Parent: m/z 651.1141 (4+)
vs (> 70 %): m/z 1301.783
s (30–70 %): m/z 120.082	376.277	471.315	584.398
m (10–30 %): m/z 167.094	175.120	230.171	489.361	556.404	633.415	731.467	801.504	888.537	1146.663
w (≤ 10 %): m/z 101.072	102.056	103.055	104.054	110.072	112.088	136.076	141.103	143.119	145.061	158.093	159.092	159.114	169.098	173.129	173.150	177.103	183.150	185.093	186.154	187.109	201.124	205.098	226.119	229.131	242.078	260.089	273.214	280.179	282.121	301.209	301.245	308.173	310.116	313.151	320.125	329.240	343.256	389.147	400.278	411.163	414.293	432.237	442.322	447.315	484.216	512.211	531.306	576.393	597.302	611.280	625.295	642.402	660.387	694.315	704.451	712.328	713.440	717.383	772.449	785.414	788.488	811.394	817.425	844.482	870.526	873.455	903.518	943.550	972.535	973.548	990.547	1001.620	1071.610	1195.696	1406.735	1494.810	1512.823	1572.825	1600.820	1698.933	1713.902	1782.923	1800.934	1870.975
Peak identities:
376.277  y1
489.361  y2
576.393  y3
633.415  y4
704.451  y5
801.504  y6
888.537  y7
1001.620  y8
1195.696  y9
1512.823  y12
1698.933  y14
1870.975  y16
301.209  b1
414.293  b2
471.315  b3
584.398  b4
731.467  b5
788.488  b6
903.518  b7
990.547  b8
1406.735  b12
1600.820  b13
1713.902  b14
1800.934  b15
870.526  y7-H2O
1494.810  y12-H2O
972.535  b8-H2O
1071.610  b9-H2O
1782.923  b15-H2O
273.214  a1
556.404  a4
1572.825  a13
141.103  internal-PA-CO
145.061  internal-GS
159.114  internal-SV-CO
169.098  internal-PA
173.129  internal-VT-CO
177.103  internal-FG-CO
185.093  internal-SP
187.109  internal-SV
201.124  internal-VT
205.098  internal-FG
226.119  internal-PAG
242.078  internal-GDS-H2O
260.089  internal-GDS
280.179  internal-H(+57.02)I-CO
282.121  internal-DH(+57.02)-CO
308.173  internal-H(+57.02)I
310.116  internal-DH(+57.02)
313.151  internal-SPAG
320.125  internal-FGD
411.163  internal-TDH(+57.02)
512.211  internal-TTDH(+57.02)
110.072  imm H
120.082  imm F
230.171  intact tag
Peptide candidates: {"(+229.16)-ALGIFGDSVTTDH(+57.02)ISPAGSIK(+229.16)": "very likely, 90%"}
Elemental formula: C110[13C]8H191N27[15N]2O36 | Error: +2.2 ppm | Explained intensity: 64% | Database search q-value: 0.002 | Protein: Aconitate hydratase (acnA, Q0K8F1) | Taxon: Cupriavidus necator | Measured neutral mass: 2600.427 Da

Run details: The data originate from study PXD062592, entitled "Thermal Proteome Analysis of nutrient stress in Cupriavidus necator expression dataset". Origin (species): Cupriavidus necator H16. Sample conditions: strain: H16; material: cells. For digestion, trypsin was used. The instrument was Q Exactive. Note that fragments of known charge are reported as if singly charged.